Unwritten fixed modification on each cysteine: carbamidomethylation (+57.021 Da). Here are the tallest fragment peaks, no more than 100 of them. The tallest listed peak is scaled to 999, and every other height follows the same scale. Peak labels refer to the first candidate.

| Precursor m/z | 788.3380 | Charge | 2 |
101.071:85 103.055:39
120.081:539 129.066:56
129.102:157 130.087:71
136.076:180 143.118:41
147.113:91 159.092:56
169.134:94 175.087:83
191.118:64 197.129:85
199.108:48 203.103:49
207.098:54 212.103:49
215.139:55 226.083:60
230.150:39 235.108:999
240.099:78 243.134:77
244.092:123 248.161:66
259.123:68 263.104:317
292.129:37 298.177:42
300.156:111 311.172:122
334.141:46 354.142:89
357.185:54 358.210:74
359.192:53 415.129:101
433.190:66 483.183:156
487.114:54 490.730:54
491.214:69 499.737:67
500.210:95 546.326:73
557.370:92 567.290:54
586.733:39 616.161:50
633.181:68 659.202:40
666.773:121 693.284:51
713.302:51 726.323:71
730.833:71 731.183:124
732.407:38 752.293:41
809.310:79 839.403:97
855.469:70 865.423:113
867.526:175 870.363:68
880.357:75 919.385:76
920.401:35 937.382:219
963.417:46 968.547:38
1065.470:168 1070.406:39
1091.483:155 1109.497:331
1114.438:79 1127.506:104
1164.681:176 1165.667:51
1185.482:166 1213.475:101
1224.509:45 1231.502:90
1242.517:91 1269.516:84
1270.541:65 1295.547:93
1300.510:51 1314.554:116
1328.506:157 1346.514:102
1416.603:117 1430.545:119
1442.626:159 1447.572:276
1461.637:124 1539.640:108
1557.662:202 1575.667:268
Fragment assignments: 147.113 = y1+ +K, 248.161 = y2+ +T, 546.326 = y5+ +GIQ, 732.407 = y6+ +W, 1127.506 = y9+ +E[+37.9469]DI, 263.104 = b2+ +DF, 334.141 = b3+ +A, 616.161 = b5+ +DE[+37.9469], 731.183 = b6+ +D, 1328.506 = b11+, 129.102 = y1-H2O+, 130.087 = y1-NH3+, 230.150 = y2-H2O+, 358.210 = y3-H2O+, 359.192 = y3-NH3+, 1109.497 = y9-H2O+, 1442.626 = y12-H2O+, 235.108 = a2+, 1575.667 = prec+, 101.071 = Q immonium, 120.081 = F immonium, 159.092 = W immonium
Ranking:
1. DFADEDIWGIQTK with a calcium ion in place of two protons (+37.947 Da) (unlocalised)	0.90
Neutral mass: 1574.661 Da

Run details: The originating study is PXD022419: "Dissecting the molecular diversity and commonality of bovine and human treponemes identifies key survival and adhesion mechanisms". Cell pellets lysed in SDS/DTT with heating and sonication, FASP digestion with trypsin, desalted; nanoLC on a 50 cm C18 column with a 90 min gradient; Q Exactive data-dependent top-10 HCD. Sample conditions: material: cell pellet. Proteins were cut into peptides with trypsin. Note that the instrument was Q Exactive.